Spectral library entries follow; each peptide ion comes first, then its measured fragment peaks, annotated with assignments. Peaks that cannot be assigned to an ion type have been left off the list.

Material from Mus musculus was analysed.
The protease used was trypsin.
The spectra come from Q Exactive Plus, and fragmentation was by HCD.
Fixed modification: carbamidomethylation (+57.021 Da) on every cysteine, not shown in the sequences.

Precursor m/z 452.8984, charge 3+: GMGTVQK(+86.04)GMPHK
	104.0531 / 9% "M immonium"
	110.0715 / 23% "H immonium"
	129.1025 / 20% "y1-H2O+"
	130.0863 / 16% "y1-NH3+"
	147.1130 / 25% "y1+"
	161.0747 / 86% "a2+"
	189.0695 / 21% "b2+"
	266.1617 / 14% "y2-H2O+"
	284.1717 / 31% "y2+"
	381.2253 / 100% "y3+"
	400.2175 / 6% "int QK(+86.04)G"
	403.2036 / 6% "int K(+86.04)GM"
	447.7308 / 8% "y7-NH3++"
	512.2682 / 7% "y4+"
	569.2877 / 52% "y5+"
	783.4208 / 47% "y6+"
	894.4557 / 36% "y7-NH3+"
	911.4837 / 15% "y7+"
	1010.5471 / 9% "y8+"
Confidence in the match: 0.90

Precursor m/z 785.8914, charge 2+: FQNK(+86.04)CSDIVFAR
	120.0811 / 100% "F immonium"
	133.0425 / 5% "C(cam) immonium"
	175.1200 / 24% "y1+"
	246.1567 / 15% "y2+"
	259.1082 / 11% "b2-NH3+"
	276.1351 / 36% "b2+"
	329.1841 / 16% "int NK(+86.04)"
	376.1948 / 6% "y3-NH3+"
	390.1779 / 12% "b3+"
	393.2245 / 26% "y3+"
	492.2929 / 17% "y4+"
	604.3158 / 6% "b4+"
	605.3818 / 35% "y5+"
	703.3588 / 7% "y11-H2O++"
	720.4092 / 9% "y6+"
	807.4370 / 36% "y7+"
	967.4681 / 72% "y8+"
	1181.6069 / 29% "y9+"
	1278.6230 / 9% "y10-NH3+"
	1295.6499 / 55% "y10+"
	1406.6736 / 5% "y11-NH3+"
Confidence in the match: 0.90

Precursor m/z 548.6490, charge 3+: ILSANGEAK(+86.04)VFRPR
	120.0801 / 4% "F immonium"
	131.0812 / 6% "int SA-CO"
	141.0655 / 2% "int SA-H2O"
	159.0762 / 4% "int SA"
	172.0718 / 2% "int NG"
	173.1299 / 2% "int LS-CO"
	175.1186 / 5% "y1+"
	199.1813 / 37% "a2+"
	201.1225 / 3% "int LS"
	227.1761 / 10% "b2+"
	255.1458 / 2% "y2-NH3+"
	272.1733 / 8% "y2+"
	411.2469 / 4% "y3-NH3+"
	444.7768 / 2% "y6++"
	480.2959 / 6% "y7++"
	514.2861 / 2% "int EAK(+86.04)V"
	558.3187 / 8% "y4-NH3+"
	573.3293 / 8% "y9++"
	575.3342 / 3% "y4+"
	630.3449 / 14% "y10++"
	657.3790 / 6% "y5-NH3+"
	665.8651 / 12% "y11++"
	666.3674 / 13% "y11++ 13C"
	674.4158 / 2% "y5+"
	700.3812 / 8% "y12-H2O++"
	700.8765 / 11% "y12-NH3++"
	709.3834 / 100% "y12++"
	756.9136 / 3% "y13-H2O++"
	757.4112 / 5% "y13-NH3++"
	765.9247 / 26% "y13++"
	871.5128 / 3% "y6-NH3+"
	942.5556 / 6% "y7-NH3+"
	959.5880 / 3% "y7+"
	1128.6179 / 3% "y9-NH3+"
	1145.6444 / 3% "y9+"
Confidence in the match: 0.90

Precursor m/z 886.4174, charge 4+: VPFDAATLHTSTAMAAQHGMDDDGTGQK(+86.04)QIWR
	110.0716 / 100% "H immonium"
	120.0808 / 18% "F immonium"
	169.1337 / 25% "a2+"
	175.1188 / 29% "y1+"
	195.0879 / 12% "int HG"
	197.1288 / 21% "b2+"
	217.1344 / 48% "int PF-CO"
	245.1300 / 17% "int PF"
	258.1072 / 11% "int DAA"
	263.1026 / 12% "int FD"
	360.1585 / 34% "int PFD"
	361.1991 / 32% "y2+"
	431.1963 / 11% "int PFDA"
	474.2827 / 22% "y3+"
	602.3436 / 28% "y4+"
	816.4698 / 37% "y5+"
	906.9080 / 10% "y15-NH3++"
	915.4263 / 14% "y15++"
	915.9270 / 21% "y15++ 13C"
	944.5229 / 14% "y6+"
	1001.5532 / 25% "y7+"
	1061.4727 / 11% "b30+++"
	1159.6154 / 40% "y9+"
	1192.5248 / 10% "b23++"
	1202.0524 / 10% "y21++"
	1202.5559 / 17% "y21++ 13C"
	1237.0686 / 13% "y22-NH3++"
	1245.5698 / 24% "y22++"
	1274.6570 / 23% "y10+"
	1296.0897 / 24% "y23++"
	1355.6313 / 12% "y24-H2O++"
	1389.6677 / 17% "y11+"
	1504.6943 / 12% "y12+"
	1692.7543 / 21% "y14+"
Confidence in the match: 0.90